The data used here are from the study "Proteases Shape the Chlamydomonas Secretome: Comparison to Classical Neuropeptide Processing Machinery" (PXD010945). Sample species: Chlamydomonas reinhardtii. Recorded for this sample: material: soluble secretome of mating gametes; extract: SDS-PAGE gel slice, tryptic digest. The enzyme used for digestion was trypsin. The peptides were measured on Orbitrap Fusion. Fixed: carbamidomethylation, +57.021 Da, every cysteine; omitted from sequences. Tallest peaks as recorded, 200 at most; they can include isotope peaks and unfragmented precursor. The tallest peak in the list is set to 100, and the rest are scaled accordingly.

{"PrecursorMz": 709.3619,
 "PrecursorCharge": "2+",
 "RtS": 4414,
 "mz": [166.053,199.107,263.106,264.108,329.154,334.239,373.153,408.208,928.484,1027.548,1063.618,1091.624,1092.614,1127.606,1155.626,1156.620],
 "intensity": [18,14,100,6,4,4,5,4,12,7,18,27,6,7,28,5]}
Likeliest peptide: FDSNRNGLLEPR - tentative
Neutral mass: 1416.709 Da
Fragment ions:
y10	1155.626
b2	263.106
b2 isotope	264.108
y10 isotope	1156.620